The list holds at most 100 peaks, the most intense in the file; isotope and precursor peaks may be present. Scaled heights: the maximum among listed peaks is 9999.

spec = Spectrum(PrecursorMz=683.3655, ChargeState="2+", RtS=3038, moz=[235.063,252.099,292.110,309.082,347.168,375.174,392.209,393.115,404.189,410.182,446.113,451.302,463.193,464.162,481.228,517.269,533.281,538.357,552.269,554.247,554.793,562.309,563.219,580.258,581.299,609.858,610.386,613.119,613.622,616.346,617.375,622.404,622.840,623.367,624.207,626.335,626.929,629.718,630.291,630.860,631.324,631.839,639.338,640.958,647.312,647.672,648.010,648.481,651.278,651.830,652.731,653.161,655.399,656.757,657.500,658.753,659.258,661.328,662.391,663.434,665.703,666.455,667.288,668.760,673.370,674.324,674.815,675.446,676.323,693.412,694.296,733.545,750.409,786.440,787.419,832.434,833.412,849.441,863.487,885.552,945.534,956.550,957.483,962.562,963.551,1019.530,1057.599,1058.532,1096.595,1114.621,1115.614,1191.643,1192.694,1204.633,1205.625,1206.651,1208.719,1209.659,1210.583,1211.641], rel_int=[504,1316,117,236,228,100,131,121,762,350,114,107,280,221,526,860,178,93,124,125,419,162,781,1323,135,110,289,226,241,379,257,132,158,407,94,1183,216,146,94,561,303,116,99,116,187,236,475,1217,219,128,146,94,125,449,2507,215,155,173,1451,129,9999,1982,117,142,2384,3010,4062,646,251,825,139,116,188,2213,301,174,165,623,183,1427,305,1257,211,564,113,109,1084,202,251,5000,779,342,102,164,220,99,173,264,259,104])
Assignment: NHGTAVIGVIGGDR
Posterior probability: 99%
Elemental formula: C57H96N20O19; Monoisotopic mass: 1364.7161 Da; From protein: Putative serine protease (KY5_1493, A0A291Q463); Taxon: Streptomyces formicae; Neutral mass: 1364.716 Da; Stretches of unproven order: G12-D13
Interpreted peaks:
347.17 y3 +GDR
404.19 y4 +G
517.27 y5 +I
616.35 y6 +V
673.37 y7 +G
786.44 y8 +I
956.55 y10 +AV
1057.60 y11 +T
1114.62 y12 +G
626.34 y13^2 +H
410.18 b4
481.23 b5 +A
750.41 b8 +VIG
849.44 b9 +V
962.56 b10 +I
1019.53 b11 +G
1191.64 b13 +GD
1096.60 y12-18
292.11 b3-17
463.19 b5-18
676.32 b7-17
832.43 b9-17
945.53 b10-17
1058.53 b12-18
963.55 b10 M+1
1115.61 y12 M+1

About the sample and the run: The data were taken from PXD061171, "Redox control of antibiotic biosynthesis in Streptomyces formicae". Taxon: Streptomyces formicae. The sample: material: whole-cell biomass; medium: SFM agar; time: 5 days growth. Peptides were produced with trypsin as the protease. Fragment spectra were generated by CID and measured on Orbitrap Eclipse.